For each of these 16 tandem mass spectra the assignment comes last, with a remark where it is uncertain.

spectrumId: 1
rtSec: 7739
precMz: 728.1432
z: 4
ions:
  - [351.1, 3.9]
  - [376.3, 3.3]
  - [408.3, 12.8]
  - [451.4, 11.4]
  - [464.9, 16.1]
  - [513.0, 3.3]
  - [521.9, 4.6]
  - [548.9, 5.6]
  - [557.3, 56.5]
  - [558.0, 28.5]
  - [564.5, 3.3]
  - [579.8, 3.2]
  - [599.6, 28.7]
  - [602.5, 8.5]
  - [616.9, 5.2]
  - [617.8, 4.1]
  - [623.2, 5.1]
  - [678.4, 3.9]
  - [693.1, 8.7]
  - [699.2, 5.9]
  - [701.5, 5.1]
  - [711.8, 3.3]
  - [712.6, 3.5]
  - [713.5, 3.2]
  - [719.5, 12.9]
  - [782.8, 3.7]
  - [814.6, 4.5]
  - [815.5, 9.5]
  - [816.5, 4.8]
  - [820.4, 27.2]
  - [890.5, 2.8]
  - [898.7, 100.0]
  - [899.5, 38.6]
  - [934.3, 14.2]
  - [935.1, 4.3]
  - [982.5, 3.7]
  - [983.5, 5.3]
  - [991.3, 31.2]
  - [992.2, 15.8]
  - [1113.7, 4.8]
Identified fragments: 898.7 (y13 2+), 557.3 (b8 2+), 991.3 (y15 2+), 599.6 (y13 3+), 464.9 (b6 2+), 934.3 (y14 2+), 408.3 (b5 2+), 451.4 (y1), 815.5 (b5), 693.1 (y16-H2O 3+ or y16-NH3 3+), 602.5 (b3), 701.5 (b4), 1113.7 (b8), 816.5 (b5 isotope), 678.4 (y3), 564.5 (y2), 376.3 (b1)
Peptide call: (+304.21)-APEVNLNAPDVDVHGPDWNLK(+304.21) via the M+1 peak, probability 0.65

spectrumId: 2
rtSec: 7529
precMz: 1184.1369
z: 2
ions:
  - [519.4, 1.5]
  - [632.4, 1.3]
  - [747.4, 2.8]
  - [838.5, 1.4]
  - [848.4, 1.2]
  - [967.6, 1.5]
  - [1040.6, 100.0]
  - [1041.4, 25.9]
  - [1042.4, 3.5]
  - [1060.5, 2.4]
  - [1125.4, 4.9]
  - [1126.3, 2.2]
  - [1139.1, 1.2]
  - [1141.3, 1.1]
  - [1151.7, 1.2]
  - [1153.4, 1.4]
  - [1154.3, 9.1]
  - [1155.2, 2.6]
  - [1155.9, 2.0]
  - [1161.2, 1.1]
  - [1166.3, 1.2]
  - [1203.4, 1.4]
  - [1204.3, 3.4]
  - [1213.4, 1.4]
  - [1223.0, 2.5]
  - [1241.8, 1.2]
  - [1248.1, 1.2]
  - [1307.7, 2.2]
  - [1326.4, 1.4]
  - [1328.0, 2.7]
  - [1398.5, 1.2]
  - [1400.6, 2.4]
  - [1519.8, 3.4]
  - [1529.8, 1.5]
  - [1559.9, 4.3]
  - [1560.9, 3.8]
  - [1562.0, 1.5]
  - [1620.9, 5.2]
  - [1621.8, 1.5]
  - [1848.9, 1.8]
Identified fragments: 1620.9 (y12), 1519.8 (y11), 747.4 (b4), 1060.5 (b7), 1400.6 (b10), 1307.7 (y9), 1621.8 (y12 isotope), 1529.8 (b11), 967.6 (y6), 838.5 (y5), 632.4 (b3)
Peptide call: (+304.21)-VDIDTPDINIEGSE(+57.02)GK(+304.21), probability 0.35

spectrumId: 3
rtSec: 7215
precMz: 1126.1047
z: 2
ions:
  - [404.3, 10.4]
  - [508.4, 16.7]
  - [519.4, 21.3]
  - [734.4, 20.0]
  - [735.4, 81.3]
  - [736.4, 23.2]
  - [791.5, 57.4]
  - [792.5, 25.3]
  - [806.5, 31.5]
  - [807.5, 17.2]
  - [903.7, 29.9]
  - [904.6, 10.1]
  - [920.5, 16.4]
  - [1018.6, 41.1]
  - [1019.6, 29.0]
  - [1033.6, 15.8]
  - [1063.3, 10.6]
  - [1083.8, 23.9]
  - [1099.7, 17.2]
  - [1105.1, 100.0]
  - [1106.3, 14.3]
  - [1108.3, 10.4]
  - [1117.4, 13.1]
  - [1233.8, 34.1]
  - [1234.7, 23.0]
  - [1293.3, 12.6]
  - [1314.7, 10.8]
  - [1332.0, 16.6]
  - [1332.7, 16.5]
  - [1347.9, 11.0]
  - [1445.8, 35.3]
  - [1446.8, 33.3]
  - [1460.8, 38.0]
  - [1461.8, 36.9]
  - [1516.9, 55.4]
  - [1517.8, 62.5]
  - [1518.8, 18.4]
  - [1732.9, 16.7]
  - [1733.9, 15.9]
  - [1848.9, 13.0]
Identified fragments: 735.4 (b4), 1517.8 (b12), 791.5 (y5), 1516.9 (y12), 1018.6 (b7), 1460.8 (b11), 1461.8 (b11 isotope), 1445.8 (y11), 1233.8 (y9), 1446.8 (y11 isotope), 806.5 (b5), 1019.6 (b7 isotope), 792.5 (y5 isotope), 736.4 (b4 isotope), 1234.7 (y9 isotope), 519.4 (b2), 734.4 (y4), 1518.8 (b12 isotope), 807.5 (b5 isotope), 508.4 (y2), 1732.9 (y14), 920.5 (y6), 1733.9 (y14 isotope), 1033.6 (y7), 1117.4 (precursor-H2O 2+), 1314.7 (b10-NH3), 404.3 (b1)
Peptide call: (+304.21)-VDTN(+0.98)APDLSLEGPEGK(+304.21), probability 0.98

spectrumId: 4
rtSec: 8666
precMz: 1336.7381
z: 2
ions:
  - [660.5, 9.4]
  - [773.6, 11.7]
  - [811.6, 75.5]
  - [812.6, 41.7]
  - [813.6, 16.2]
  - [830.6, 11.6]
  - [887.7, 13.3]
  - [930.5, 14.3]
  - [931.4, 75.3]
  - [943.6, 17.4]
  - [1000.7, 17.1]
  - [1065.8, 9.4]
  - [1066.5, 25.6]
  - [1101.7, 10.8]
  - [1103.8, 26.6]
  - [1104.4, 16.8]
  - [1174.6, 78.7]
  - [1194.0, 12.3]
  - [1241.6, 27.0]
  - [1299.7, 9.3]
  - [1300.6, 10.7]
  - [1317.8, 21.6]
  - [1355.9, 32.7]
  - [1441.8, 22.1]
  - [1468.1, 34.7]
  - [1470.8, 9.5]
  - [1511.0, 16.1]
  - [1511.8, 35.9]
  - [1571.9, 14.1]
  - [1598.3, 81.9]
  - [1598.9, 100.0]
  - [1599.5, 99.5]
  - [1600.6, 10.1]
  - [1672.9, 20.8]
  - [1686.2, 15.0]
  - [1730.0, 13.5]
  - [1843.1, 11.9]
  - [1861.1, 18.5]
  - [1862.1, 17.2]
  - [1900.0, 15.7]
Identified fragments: 1598.9 (b12-H2O), 1355.9 (y12), 1317.8 (b9), 1672.9 (y15), 943.6 (y8), 1000.7 (b6), 1900.0 (y17), 1571.9 (y14), 1730.0 (b13), 887.7 (b5), 1843.1 (b14), 773.6 (b4), 830.6 (y7), 1101.7 (b7), 1470.8 (y13), 660.5 (b3)
Peptide call: (+304.21)-NQILNLTTDNANILLQIDN(+0.98)AR, probability 0.55; or (+304.21)-NQILNLTTDNANILLQ(+0.98)IDNAR, probability 0.40
The peaks do not settle the modification site.

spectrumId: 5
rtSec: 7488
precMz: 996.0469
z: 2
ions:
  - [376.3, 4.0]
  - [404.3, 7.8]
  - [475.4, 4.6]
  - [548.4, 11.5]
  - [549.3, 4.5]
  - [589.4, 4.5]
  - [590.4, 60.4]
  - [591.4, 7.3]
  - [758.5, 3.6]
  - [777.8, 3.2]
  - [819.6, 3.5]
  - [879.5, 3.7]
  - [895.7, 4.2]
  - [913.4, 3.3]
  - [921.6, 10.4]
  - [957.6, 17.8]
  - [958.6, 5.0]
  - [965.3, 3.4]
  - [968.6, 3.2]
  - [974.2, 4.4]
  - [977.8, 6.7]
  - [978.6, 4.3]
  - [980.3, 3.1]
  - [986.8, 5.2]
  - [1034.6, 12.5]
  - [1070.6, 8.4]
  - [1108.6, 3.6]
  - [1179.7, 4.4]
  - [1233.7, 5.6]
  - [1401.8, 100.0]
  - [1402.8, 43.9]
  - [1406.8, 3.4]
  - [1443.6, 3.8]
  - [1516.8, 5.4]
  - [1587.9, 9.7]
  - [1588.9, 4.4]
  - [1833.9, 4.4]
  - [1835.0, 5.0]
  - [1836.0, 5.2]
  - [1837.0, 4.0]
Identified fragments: 1401.8 (y12), 590.4 (b3), 1402.8 (y12 isotope), 957.6 (y8), 1034.6 (b7), 921.6 (b6), 1587.9 (y14), 1070.6 (y9), 404.3 (b1), 591.4 (b3 isotope), 1233.7 (y10), 1516.8 (y13), 958.6 (y8 isotope), 475.4 (b2), 1588.9 (y14 isotope), 376.3 (a1), 758.5 (b5)
Peptide call: (+304.21)-VADPAYLPTQQ(+0.98)DVLR, probability 0.45; or (+304.21)-VADPAYLPTQ(+0.98)QDVLR, probability 0.40
The peaks do not settle the modification site.

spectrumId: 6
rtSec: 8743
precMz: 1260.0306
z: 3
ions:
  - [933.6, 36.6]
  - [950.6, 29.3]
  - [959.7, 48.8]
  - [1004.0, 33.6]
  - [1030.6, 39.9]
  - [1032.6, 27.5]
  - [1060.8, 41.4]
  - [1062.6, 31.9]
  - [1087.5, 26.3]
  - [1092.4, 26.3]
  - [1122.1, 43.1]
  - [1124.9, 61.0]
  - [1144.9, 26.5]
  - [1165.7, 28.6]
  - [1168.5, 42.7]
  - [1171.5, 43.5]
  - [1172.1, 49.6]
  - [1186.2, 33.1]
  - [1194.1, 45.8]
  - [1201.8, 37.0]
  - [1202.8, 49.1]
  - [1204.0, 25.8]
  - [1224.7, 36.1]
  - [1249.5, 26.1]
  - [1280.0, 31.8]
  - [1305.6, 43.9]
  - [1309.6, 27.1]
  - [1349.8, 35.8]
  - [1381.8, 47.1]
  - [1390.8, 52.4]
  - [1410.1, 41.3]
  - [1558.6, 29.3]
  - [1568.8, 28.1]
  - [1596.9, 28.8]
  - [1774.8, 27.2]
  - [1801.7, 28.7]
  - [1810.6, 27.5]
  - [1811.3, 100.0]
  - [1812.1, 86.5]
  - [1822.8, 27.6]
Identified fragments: 1124.9 (y18 2+), 1390.8 (y13), 959.7 (b6), 1168.5 (y19 2+), 1060.8 (y17 2+), 1410.1 (y23 2+), 1201.8 (b8), 933.6 (y9), 1004.0 (y16 2+), 1062.6 (y10), 1558.6 (b23 2+), 1087.5 (y27 3+), 1249.5 (b17-H2O 2+)
Peptide call: (+304.21)-NVQALEIELQSQLALK(+304.21)QSLEASLAETEGR via the M+1 peak, probability 0.65; or (+304.21)-NVQALEIELQSQ(+0.98)LALK(+304.21)QSLEASLAETEGR, probability 0.15
Deamidation and a 13C precursor both add about 1 Da.

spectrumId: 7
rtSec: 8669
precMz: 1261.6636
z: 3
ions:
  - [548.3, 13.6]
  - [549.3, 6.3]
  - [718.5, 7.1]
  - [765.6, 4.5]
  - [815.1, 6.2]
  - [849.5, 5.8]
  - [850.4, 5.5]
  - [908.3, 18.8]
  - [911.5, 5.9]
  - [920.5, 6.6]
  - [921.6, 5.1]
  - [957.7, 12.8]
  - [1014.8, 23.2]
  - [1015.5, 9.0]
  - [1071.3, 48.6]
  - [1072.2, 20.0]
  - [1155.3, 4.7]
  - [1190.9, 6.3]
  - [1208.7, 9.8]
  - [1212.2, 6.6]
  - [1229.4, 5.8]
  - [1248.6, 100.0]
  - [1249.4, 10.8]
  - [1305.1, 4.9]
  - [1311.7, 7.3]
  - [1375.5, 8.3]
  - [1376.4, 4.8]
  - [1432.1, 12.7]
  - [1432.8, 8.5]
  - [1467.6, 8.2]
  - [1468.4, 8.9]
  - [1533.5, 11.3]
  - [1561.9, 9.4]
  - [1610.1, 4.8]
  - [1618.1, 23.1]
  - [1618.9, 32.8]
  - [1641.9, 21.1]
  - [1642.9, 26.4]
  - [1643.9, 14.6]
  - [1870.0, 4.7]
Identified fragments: 1248.6 (y23-H2O 2+), 1071.3 (b16 2+), 1642.9 (y15 isotope), 1014.8 (b15 2+), 1618.1 (b27 2+), 1641.9 (y15), 908.3 (b13 2+), 548.3 (y4), 957.7 (b14 2+), 1432.1 (b23 2+), 1533.5 (b25 2+), 1561.9 (b26 2+), 1375.5 (b22 2+), 1467.6 (b24 2+), 1311.7 (b21 2+), 718.5 (y6), 920.5 (y8), 549.3 (y4 isotope), 1190.9 (b19 2+), 815.1 (b11 2+), 911.5 (b5), 849.5 (y7), 1870.0 (y17), 765.6 (b10 2+)
Peptide call: (+304.21)-LQVEHPC(+57.02)TEMVADVN(+0.98)LPAAQLQIAMGIPLYR, probability 0.60; or (+304.21)-LQVEHPC(+57.02)TEMVADVNLPAAQ(+0.98)LQIAMGIPLYR, probability 0.20; or (+304.21)-LQVEHPC(+57.02)TEMVADVNLPAAQLQ(+0.98)IAMGIPLYR, probability 0.10
The peaks do not settle the modification site.

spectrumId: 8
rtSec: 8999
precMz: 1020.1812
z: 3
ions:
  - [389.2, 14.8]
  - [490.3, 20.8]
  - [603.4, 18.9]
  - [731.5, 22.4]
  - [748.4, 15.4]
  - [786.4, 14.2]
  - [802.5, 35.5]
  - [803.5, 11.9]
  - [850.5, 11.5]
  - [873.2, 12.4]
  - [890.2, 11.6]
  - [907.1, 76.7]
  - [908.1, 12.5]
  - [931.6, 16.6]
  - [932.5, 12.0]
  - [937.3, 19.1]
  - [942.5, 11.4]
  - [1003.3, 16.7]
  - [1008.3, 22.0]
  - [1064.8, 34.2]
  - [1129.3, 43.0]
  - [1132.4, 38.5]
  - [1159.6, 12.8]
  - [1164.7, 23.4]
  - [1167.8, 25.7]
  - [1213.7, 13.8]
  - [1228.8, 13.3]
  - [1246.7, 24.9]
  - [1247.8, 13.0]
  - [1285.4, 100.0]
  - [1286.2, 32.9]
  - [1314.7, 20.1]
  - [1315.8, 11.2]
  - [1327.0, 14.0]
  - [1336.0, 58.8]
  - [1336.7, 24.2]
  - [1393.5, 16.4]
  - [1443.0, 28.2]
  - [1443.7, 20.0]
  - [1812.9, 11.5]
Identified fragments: 1285.4 (b19 2+), 907.1 (b12 2+), 1336.0 (b20 2+), 1129.3 (b16 2+), 802.5 (y7), 1064.8 (b15 2+), 1443.0 (b22 2+), 1246.7 (y11), 1164.7 (b17 2+), 731.5 (y6), 1008.3 (b14 2+), 490.3 (y4), 1314.7 (b8), 603.4 (y5), 1003.3 (y17 2+), 931.6 (y8), 1393.5 (b21 2+), 389.2 (y3), 1327.0 (b20-H2O 2+), 1228.8 (b18 2+), 1247.8 (y11 isotope), 1159.6 (y10), 873.2 (y15 2+), 932.5 (y8 isotope), 803.5 (y7 isotope), 1812.9 (b12), 850.5 (b11 2+), 1315.8 (b8 isotope)
Peptide call: (+304.21)-YC(+57.02)GQLQM(+15.99)IQEQISN(+0.98)LEAQITDVR, probability 0.95

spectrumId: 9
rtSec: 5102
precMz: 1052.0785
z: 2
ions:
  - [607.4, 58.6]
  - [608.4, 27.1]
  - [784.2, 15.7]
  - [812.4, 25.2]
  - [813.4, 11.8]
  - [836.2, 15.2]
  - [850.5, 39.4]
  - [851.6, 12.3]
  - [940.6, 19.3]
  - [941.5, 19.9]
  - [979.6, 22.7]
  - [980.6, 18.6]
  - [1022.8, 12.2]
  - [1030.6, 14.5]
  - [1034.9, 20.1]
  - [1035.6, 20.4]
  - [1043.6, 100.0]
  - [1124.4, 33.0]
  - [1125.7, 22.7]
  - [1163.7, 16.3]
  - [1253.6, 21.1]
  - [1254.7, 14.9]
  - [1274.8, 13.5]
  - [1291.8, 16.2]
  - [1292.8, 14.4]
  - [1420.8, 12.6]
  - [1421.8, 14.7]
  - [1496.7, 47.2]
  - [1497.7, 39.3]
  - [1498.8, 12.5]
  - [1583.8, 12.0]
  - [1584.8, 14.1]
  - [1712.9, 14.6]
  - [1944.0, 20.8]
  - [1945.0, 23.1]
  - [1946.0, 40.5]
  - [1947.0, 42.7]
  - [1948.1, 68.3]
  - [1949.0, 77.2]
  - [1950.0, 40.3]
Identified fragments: 607.4 (y2), 1496.7 (b10), 850.5 (y4), 1497.7 (b10 isotope), 1124.4 (b7), 608.4 (y2 isotope), 812.4 (b4), 979.6 (y5), 1253.6 (b8), 1035.6 (b6-H2O), 940.6 (b5), 1163.7 (y7), 1291.8 (y8), 1254.7 (b8 isotope), 1292.8 (y8 isotope), 1584.8 (y10 isotope), 1274.8 (y8-NH3), 1420.8 (y9), 851.6 (y4 isotope), 1583.8 (y10), 813.4 (b4 isotope)
Peptide call: (+304.21)-SQYEQLAEQN(+0.98)RK(+304.21), probability 0.99

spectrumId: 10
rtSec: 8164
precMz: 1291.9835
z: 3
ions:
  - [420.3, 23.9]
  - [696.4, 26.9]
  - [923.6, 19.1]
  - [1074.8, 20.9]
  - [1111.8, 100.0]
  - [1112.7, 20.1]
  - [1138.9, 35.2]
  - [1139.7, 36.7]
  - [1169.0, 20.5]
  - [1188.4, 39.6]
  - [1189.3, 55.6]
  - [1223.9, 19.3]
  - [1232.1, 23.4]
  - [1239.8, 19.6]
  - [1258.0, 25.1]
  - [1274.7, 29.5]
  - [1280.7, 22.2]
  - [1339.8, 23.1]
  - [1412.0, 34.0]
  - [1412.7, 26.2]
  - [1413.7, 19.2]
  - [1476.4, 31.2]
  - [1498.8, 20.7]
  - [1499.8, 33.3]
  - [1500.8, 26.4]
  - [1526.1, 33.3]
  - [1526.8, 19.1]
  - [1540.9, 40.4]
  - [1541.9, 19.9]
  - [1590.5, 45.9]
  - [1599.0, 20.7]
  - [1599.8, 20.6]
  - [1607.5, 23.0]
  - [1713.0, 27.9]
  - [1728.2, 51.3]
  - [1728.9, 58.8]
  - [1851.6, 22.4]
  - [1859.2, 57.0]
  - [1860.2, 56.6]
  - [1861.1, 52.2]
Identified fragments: 1728.2 (y28 2+), 1540.9 (y25-H2O 2+), 1188.4 (b17 2+), 1138.9 (b16 2+), 1412.0 (b22 2+ or y11), 1526.1 (b24 2+), 1476.4 (b23 2+), 696.4 (y4), 420.3 (b1), 1232.1 (b18 2+), 1339.8 (y22 2+), 1074.8 (b15 2+), 1498.8 (y12), 1169.0 (y19 2+), 923.6 (y6)
Peptide call: (+304.21)-DIENQYETQITQ(+0.98)IEHEVSSSGQEVQSSAK(+304.21), probability 0.30; or (+304.21)-DIENQYETQITQIEHEVSSSGQ(+0.98)EVQSSAK(+304.21), probability 0.20; or (+304.21)-DIENQYETQ(+0.98)ITQIEHEVSSSGQEVQSSAK(+304.21), probability 0.15; or (+304.21)-DIEN(+0.98)QYETQITQIEHEVSSSGQEVQSSAK(+304.21), probability 0.10
The peaks do not settle the modification site.

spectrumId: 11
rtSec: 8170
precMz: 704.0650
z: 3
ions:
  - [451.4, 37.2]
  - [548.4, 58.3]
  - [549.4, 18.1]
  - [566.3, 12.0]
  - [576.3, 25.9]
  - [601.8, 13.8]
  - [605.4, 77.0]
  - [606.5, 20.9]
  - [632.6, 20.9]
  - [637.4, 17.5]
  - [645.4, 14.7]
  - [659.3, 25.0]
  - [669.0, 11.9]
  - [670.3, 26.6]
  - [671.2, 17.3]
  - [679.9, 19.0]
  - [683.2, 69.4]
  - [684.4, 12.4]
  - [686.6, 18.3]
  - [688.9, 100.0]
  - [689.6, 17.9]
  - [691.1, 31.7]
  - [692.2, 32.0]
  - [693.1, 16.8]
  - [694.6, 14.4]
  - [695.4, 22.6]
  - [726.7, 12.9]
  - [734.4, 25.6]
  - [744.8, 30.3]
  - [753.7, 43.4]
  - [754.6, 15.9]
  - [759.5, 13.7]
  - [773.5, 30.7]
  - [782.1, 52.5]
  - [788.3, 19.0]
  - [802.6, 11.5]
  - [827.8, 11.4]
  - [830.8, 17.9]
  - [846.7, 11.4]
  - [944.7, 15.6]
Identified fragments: 688.9 (b10 2+), 605.4 (y3), 548.4 (y2), 782.1 (b12 2+), 753.7 (b11 2+), 451.4 (y1), 576.3 (b3), 734.4 (y4), 606.5 (y3 isotope), 788.3 (b5), 679.9 (b10-H2O 2+), 549.4 (y2 isotope), 645.4 (a4), 566.3 (b8-H2O 2+)
Peptide call: (+304.21)-ISAPN(+0.98)VDFNLEGPK(+304.21), probability 0.80; or (+304.21)-ISAPNVDFN(+0.98)LEGPK(+304.21), probability 0.15
The peaks do not settle the modification site.

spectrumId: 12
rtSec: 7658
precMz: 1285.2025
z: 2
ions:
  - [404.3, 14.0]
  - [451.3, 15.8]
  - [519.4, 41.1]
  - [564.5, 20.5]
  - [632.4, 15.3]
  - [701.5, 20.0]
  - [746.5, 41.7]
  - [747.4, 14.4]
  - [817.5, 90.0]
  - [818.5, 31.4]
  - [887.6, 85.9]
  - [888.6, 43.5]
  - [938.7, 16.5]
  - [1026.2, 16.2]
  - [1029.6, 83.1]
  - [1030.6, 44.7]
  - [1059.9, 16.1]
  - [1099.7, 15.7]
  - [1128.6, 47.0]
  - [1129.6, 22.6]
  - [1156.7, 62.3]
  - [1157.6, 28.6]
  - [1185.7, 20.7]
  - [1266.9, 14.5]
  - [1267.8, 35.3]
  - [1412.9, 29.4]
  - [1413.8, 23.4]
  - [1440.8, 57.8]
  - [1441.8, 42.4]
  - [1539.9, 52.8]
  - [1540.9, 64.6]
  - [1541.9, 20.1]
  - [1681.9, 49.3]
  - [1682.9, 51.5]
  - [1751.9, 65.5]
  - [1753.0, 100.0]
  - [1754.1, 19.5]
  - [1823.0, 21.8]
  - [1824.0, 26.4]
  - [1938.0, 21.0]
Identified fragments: 1753.0 (y13), 817.5 (b5), 887.6 (y4), 1029.6 (b7), 1540.9 (y11), 1156.7 (y7), 1128.6 (b8), 1030.6 (b7 isotope), 888.6 (y4 isotope), 1441.8 (y10), 746.5 (b4), 519.4 (b2), 818.5 (b5 isotope), 1157.6 (y7 isotope), 1824.0 (y14), 1129.6 (b8 isotope), 1938.0 (y15), 1185.7 (b9), 564.5 (y2), 1541.9 (y11 isotope), 701.5 (y3), 1754.1 (y13 isotope), 1026.2 (y16 2+), 451.3 (y1), 1099.7 (y6), 632.4 (b3), 1266.9 (b10-H2O), 747.4 (b4 isotope), 404.3 (b1)
Peptide call: (+304.21)-VDINAPDVGVQ(+0.98)GPDWHLK(+304.21), probability 0.50; or (+304.21)-VDINAPDVGVQGPDWHLK(+304.21) via the M+1 peak, probability 0.25; or (+304.21)-VDIN(+0.98)APDVGVQGPDWHLK(+304.21), probability 0.15

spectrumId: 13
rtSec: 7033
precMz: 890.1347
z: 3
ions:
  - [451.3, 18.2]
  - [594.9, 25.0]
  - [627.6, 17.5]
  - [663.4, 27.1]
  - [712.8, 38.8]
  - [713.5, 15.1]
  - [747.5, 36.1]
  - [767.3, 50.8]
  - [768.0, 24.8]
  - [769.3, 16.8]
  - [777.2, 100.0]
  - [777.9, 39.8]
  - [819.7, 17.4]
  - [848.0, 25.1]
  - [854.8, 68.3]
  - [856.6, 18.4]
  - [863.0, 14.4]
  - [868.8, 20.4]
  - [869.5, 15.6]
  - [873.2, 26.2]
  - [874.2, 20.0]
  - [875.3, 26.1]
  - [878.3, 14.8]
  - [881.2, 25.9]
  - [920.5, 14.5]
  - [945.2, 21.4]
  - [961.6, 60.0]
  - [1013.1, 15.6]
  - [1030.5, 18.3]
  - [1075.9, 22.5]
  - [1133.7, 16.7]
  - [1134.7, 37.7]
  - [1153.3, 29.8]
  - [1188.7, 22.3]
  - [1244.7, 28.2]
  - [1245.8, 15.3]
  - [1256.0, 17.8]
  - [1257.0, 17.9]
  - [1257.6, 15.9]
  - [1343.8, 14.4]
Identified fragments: 961.6 (y14 2+), 712.8 (y9 2+), 747.5 (b4), 1244.7 (b9), 663.4 (y8 2+ or b10-H2O 2+), 594.9 (y7 2+), 1075.9 (y16 2+), 1188.7 (y7), 1030.5 (b7), 451.3 (y1), 769.3 (b12 2+), 1245.8 (b9 isotope), 1343.8 (b10)
Peptide call: (+304.21)-VDIDAPDVDVHGPDW(+31.99)HLK(+304.21), probability 0.85

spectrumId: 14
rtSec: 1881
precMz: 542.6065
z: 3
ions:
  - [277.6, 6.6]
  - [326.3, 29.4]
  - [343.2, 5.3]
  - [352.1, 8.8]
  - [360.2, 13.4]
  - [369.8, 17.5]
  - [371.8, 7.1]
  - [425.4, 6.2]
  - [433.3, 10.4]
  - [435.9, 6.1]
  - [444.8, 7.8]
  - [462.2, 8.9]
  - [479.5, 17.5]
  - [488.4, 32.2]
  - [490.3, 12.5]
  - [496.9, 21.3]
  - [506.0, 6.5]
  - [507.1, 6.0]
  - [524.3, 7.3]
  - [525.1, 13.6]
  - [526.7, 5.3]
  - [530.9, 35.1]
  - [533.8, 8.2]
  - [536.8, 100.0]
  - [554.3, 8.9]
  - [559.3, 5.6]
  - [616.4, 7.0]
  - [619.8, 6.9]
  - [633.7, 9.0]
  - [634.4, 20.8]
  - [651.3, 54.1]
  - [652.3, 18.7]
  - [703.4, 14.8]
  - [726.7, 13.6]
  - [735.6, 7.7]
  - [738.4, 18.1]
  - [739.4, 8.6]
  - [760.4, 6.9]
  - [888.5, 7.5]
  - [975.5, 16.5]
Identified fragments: 651.3 (y6), 488.4 (b8 2+), 326.3 (y6 2+), 496.9 (y10-H2O 2+), 652.3 (y6 isotope), 738.4 (y7), 479.5 (b8-H2O 2+), 369.8 (y7 2+), 975.5 (b8), 703.4 (b5), 726.7 (b13 2+), 360.2 (y3), 490.3 (b2), 433.3 (b1), 633.7 (b11 2+), 462.2 (y9 2+), 554.3 (y5), 739.4 (y7 isotope), 444.8 (b7 2+), 888.5 (b7), 616.4 (b4), 760.4 (b6), 277.6 (y5 2+), 506.0 (y10 2+), 435.9 (b7-H2O 2+), 559.3 (b3), 343.2 (y3-NH3)
Peptide call: (+304.21)-QGS(-18.01)GSGQSPGHGQR, probability 0.60; or (+304.21)-QGSGS(-18.01)GQSPGHGQR, probability 0.30
The peaks do not settle the modification site.

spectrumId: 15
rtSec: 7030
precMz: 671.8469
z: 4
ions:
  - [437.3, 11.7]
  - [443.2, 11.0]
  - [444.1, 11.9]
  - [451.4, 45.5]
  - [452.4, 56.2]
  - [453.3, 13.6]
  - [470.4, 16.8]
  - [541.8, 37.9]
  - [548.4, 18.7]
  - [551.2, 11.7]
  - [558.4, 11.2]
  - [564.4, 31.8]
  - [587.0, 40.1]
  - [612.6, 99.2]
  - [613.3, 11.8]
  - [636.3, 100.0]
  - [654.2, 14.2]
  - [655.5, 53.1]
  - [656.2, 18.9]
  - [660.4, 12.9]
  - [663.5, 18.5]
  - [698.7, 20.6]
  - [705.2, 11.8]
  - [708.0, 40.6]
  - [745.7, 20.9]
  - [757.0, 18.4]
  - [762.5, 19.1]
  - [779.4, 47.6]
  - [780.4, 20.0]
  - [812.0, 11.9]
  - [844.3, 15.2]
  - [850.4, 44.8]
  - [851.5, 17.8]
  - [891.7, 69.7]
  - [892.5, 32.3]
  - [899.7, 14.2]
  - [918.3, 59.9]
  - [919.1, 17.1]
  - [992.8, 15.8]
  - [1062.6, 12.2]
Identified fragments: 636.3 (a3 or y14 3+), 612.6 (y13 3+), 891.7 (b14 2+), 918.3 (y13 2+), 452.4 (y4 2+), 655.5 (y8 2+), 779.4 (b4), 451.4 (y1), 850.4 (b5), 708.0 (b16 3+), 587.0 (y7 2+), 541.8 (y11 3+), 564.4 (y2), 780.4 (b4 isotope), 762.5 (y10 2+), 757.0 (b11 2+), 851.5 (b5 isotope), 470.4 (y9 3+), 992.8 (b15 2+), 1062.6 (b7), 812.0 (y11 2+), 705.2 (y9 2+), 551.2 (b2), 558.4 (y6 2+)
Peptide call: (+304.21)-MDIDAPDVDVHGPDW(+15.99)HLK(+304.21), probability 0.60; or (+304.21)-MDIDAPDVDVHGPDWH(+15.99)LK(+304.21), probability 0.10
The peaks do not settle the modification site.

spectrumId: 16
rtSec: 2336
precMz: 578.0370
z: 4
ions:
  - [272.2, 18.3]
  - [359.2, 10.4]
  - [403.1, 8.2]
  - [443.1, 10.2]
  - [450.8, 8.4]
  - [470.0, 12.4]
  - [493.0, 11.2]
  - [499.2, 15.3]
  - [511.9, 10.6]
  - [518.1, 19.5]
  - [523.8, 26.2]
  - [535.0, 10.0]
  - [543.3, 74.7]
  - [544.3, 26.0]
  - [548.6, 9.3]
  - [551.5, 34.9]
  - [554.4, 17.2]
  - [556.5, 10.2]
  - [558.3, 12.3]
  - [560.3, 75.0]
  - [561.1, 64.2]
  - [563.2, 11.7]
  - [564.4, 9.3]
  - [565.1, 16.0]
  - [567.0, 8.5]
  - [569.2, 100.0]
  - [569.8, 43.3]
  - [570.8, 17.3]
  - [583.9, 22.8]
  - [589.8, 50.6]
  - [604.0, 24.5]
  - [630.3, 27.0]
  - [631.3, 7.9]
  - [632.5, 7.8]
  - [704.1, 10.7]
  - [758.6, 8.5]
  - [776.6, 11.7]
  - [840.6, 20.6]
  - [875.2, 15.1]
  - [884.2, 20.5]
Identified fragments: 543.3 (y5), 589.8 (b15 3+), 630.3 (y6), 523.8 (y11 2+), 544.3 (y5 isotope), 604.0 (b8 2+), 840.6 (b14 2+), 518.1 (b13 3+), 272.2 (y5 2+), 776.6 (b13 2+), 359.2 (y3), 631.3 (y6 isotope)
Peptide call: (+304.21)-QSLGH(+57.02)GQHGSGSGQSPSPSR, probability 0.45; or (+304.21)-QSLGHGQH(+57.02)GSGSGQSPSPSR, probability 0.20
The peaks do not settle the modification site.

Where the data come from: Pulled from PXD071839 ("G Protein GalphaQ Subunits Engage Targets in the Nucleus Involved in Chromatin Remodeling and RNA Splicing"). In terms of species, the sample is from Homo sapiens. Recorded for this sample: strain: HEK293A; material: cells; extract: streptavidin pulldown of biotinylated proteins; multiplexed conditions: Galphaq(Q209L)-TurboID, Galphaq(wild type)-TurboID, TurboID-CaaX control. Protease: trypsin. Peptides were fragmented with CID and the spectra were recorded on Orbitrap Fusion. Low-resolution MS/MS; allow 0.5 m/z on fragment masses.